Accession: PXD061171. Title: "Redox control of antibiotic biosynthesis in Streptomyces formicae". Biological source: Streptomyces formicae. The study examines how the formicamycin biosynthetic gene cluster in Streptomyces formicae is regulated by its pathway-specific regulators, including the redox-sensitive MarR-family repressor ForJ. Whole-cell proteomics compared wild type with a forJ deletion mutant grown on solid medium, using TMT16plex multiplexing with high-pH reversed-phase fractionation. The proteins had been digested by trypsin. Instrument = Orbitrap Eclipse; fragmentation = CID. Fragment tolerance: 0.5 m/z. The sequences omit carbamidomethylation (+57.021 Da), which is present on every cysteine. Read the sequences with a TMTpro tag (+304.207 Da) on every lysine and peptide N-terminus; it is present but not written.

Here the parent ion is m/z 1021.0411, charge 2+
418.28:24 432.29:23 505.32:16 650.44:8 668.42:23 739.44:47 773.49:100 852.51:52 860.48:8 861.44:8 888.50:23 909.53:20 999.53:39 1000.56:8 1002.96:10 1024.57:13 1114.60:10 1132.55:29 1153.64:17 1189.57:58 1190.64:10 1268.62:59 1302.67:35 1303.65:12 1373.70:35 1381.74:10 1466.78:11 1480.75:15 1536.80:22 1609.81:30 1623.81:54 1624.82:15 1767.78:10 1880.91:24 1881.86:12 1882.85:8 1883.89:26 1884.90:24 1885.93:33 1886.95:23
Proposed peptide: LSYALGDEDLVEGISR
Certainty: confident
Could also be: none in contention
Mods: only the fixed ones; Mass error: -1.1 ppm; Matched intensity: 80%; Bond coverage: 12 of 15; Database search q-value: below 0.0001; Protein match: Aminotransferase (KY5_4777c, A0A291QEE0); Protein positions: 395-410; Order not shown by the fragments: G13-R16
Peak annotations:
  773.49 y7
  1268.62 b9
  1189.57 y11
  1623.81 y15
  852.51 b5
  739.44 b4
  999.53 y9-H2O
  1302.67 y12
  1373.70 y13
  1609.81 b12
  1132.55 y10
  418.28 b1
  888.50 y8
  432.29 y4
  668.42 b3
  1536.80 y14
  909.53 b6
  1153.64 b8
  505.32 b2
  1624.82 y15 M+1
  1480.75 b11
  1024.57 b7
  1303.65 y12 M+1
  1114.60 y10-H2O
  1381.74 b10
  1190.64 y11 M+1
  1000.56 y9-H2O M+1
  650.44 b3-H2O